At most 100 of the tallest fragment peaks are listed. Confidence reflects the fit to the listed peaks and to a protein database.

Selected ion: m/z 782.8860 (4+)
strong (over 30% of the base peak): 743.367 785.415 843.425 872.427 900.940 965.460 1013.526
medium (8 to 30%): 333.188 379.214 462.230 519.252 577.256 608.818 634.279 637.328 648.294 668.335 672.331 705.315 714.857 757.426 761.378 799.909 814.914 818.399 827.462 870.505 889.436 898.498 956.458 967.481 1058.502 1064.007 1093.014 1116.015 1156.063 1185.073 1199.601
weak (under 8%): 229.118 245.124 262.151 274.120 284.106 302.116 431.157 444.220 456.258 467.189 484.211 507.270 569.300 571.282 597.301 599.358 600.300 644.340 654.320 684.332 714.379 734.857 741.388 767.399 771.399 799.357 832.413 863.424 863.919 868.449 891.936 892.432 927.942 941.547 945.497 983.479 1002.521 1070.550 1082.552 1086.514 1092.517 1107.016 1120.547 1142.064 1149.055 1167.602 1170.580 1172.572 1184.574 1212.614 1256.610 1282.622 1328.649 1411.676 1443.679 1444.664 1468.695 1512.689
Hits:
- GELRDTILDWEDSLPDRDLALAD[Carbamidomethyl]EASR	favoured
- GELRDTILDWEDSLPDRDLALADE[Carbamidomethyl]ASR	outside chance
Measured neutral mass: 3127.515 Da
Peak assignments (first sequence):
LD internal: 229.12
y2-17: 245.12
y2: 262.15
y3: 333.19
DWE internal: 431.16
y4-18: 444.22
b4: 456.26
y4: 462.23
PDRD internal: 484.21
b9^2+: 507.27
b5: 571.28
PDRDL internal: 597.30
b10^2+: 600.30
y5: 634.28
y11^2+: 637.33
a6: 644.34
b6-18: 654.32
PDRDLA internal: 668.34
b6: 672.33
y6: 705.32
y13-17^2+: 734.86
y13^2+: 743.37
b7-18: 767.40
b7: 785.42
y14^2+: 799.91
y7: 818.40
b22^3+: 832.41
y15^2+: 843.43
a8: 870.51
y8: 889.44
y16-18^2+: 891.94
y16-17^2+: 892.43
b8: 898.50
y16^2+: 900.94
b25^3+: 956.46
y17^2+: 965.46
y9: 1002.52
b9: 1013.53
y18^2+: 1058.50
b18^2+: 1064.01
y19-18^2+: 1107.02
y19^2+: 1116.02
b19^2+: 1120.55
b20^2+: 1156.06
b10: 1199.60
b21^2+: 1212.61
b11: 1328.65
b12: 1443.68
y13-17: 1468.70
b13-18: 1512.69

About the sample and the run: The sample material stems from Homo sapiens. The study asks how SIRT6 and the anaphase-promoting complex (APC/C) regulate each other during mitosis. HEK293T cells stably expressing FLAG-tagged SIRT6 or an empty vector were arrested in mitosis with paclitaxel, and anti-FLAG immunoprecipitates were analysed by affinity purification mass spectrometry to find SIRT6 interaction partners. Experimental condition: strain: HEK293T; material: cells; treatment: paclitaxel (mitotic arrest); time: mitosis; medium: DMEM with 10% fetal bovine serum; extract: anti-FLAG immunoprecipitation, in-gel digest. Digested with trypsin. Instrument: Q Exactive HF; fragmentation: HCD.